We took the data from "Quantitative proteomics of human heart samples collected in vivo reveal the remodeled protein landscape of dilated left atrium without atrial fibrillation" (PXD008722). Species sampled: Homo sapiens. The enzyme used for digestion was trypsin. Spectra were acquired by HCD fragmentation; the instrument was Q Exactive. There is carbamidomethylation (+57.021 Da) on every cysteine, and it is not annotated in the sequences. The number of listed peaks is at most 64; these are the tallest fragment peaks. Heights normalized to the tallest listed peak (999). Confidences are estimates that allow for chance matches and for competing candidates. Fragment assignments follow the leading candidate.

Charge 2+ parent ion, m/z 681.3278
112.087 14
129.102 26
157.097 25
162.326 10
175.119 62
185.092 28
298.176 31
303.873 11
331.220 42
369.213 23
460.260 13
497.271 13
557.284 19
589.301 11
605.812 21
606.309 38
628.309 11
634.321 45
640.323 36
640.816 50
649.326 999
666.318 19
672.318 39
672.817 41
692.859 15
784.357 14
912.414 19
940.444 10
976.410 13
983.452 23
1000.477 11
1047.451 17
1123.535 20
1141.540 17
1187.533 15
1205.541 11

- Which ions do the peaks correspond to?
  y1 = 175.119 | y2 = 331.220 | y3 = 460.260 | y4 = 589.301 | b2 = 185.092 | b3 = 298.176 | b4 = 369.213 | b5 = 497.271 | b10 = 1187.533 | y7-NH3 = 976.410 | y8-CH4SO = 1000.477 | y8-NH3 = 1047.451 | b10-CH4SO = 1123.535 | a2 = 157.097 | prec-CH4SO^2+ = 649.326 | prec-H2O^2+ = 672.318 | prec-NH3^2+ = 672.817 | Imm-R-NH3 = 112.087

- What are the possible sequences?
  {"SPLAQM(+15.99)EEERR": 0.99}

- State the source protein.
  Septin-7 (SEPTIN7, Q16181), residues 334 to 344.